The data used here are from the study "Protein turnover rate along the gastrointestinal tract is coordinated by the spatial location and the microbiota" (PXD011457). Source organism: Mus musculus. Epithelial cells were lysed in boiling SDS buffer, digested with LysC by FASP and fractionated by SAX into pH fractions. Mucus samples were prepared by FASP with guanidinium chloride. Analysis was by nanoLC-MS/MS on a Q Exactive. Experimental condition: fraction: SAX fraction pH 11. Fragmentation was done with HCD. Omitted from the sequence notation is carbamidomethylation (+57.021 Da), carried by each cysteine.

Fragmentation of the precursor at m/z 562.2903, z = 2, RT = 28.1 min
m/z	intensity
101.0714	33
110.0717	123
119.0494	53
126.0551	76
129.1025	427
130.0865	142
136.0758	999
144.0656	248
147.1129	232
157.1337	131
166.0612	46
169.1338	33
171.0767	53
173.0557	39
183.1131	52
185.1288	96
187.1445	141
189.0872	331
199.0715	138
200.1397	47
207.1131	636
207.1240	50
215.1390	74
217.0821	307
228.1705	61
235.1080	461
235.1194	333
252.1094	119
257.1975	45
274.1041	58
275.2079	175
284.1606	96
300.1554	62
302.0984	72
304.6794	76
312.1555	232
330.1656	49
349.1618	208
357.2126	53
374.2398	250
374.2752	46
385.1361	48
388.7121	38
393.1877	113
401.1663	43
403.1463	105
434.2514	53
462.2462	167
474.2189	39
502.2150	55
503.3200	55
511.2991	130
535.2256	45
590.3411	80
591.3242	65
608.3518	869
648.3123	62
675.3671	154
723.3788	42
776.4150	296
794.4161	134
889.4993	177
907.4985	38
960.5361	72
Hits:
1. DTIADPHNLK | very strong
Formula: C48H78N14O17; Theoretical neutral mass: 1122.5669 Da; Matched intensity: 42%; Cleavages seen: 7 of 9; Protein: Oxaloacetate tautomerase Fahd2a, mitochondrial (Fahd2a, Q3TC72); Species: Mus musculus; Neutral mass: 1122.566 Da; Order not fixed by the main ion series: D1-T2, N8-L9
Peaks accounted for:
* 147.1129 = y1
* 374.2398 = y3
* 511.2991 = y4
* 608.3518 = y5
* 304.6794 = y5(2+)
* 723.3788 = y6
* 794.4161 = y7
* 907.4985 = y8
* 217.0821 = b2
* 330.1656 = b3
* 129.1025 = y1-18
* 130.0865 = y1-17
* 357.2126 = y3-17
* 591.3242 = y5-17
* 199.0715 = b2-18
* 312.1555 = b3-18
* 189.0872 = a2
* 300.1554 = int IAD
* 349.1618 = int PHN
* 462.2462 = int PHNL
* 110.0717 = H immonium
Apparently also in the isolation window: YALTGDEVKK (2+, m/z 562.31): b2 235.1080, y2 275.2079, y3 374.2752, y4 503.3200, y6 675.3671, y7 776.4150, y8 889.4993, y9 960.5361